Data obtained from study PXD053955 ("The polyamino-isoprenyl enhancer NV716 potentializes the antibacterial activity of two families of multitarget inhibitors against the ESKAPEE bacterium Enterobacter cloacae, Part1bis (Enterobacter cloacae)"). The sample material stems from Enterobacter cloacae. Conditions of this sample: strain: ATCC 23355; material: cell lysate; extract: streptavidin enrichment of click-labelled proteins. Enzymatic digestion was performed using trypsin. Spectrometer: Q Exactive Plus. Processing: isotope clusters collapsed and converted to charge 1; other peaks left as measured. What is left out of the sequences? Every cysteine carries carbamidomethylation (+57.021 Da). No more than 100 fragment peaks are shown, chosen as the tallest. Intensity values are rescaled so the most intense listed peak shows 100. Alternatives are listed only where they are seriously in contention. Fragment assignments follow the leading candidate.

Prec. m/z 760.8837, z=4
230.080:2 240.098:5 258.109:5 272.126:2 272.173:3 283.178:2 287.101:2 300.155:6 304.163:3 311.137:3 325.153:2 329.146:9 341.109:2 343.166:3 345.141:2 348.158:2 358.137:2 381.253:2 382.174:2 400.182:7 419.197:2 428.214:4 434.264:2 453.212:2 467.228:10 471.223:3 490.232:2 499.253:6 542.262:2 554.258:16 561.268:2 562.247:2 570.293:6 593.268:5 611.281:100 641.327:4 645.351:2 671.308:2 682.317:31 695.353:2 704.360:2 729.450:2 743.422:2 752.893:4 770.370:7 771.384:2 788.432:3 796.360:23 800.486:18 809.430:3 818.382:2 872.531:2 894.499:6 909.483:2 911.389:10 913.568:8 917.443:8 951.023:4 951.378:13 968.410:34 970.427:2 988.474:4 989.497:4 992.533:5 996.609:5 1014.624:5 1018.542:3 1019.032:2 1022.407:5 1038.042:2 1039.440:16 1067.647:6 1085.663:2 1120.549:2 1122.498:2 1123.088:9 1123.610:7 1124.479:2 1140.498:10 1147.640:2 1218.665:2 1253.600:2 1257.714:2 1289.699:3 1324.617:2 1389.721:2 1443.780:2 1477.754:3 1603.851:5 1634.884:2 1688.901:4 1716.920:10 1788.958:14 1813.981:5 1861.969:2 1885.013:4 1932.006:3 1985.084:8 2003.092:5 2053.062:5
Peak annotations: 230.080 = internal DN, 240.098 = internal EQ-H2O, 258.109 = internal EQ, 272.126 = internal AAE, 283.178 = internal PGK, 287.101 = internal GDN, 300.155 = b3, 304.163 = y2, 311.137 = internal AEQ-H2O, 329.146 = internal AEQ, 343.166 = internal AAAE, 345.141 = internal TAGD, 348.158 = internal AEF, 358.137 = internal AGDN, 381.253 = internal PVIA, 400.182 = internal AEQA, 419.197 = internal AAEF, 428.214 = b4, 467.228 = y3, 499.253 = b5, 554.258 = y4, 562.247 = y11-NH3++, 570.293 = b6, 593.268 = y5-H2O, 611.281 = y5, 641.327 = b7, 682.317 = y6, 695.353 = b14-H2O++, 704.360 = b14++, 752.893 = b15++, 770.370 = b8, 796.360 = y7, 911.389 = y8, 917.443 = b9, 951.023 = b19++, 951.378 = y9-NH3, 968.410 = y9, 988.474 = b10, 992.533 = b20-H2O++, 1022.407 = y10-NH3, 1039.440 = y10, 1122.498 = y11-H2O, 1123.088 = b23++, 1140.498 = y11, 1324.617 = y13, 1603.851 = b16, 1716.920 = b17, 1985.084 = b20-NH3, 2053.062 = y20
Best match: VAEQAAAEFAPGKHPVIAITAGDNAGSYER
P(correct): 99%
Formula: C133H206N38O44 | Precursor mass error: +0.2 ppm | Backbone bonds with an ion: 22 of 29 | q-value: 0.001 | Protein: N-acetylmuramic acid 6-phosphate etherase (HWQ14_13295, A0A7H8UGI7) | Position in protein: 78-107 | Protein's organism: Enterobacter cloacae | Neutral mass: 3039.506 Da | Residues whose order the peaks leave open: V1-E3, P11-H14, A18-I19, E29-R30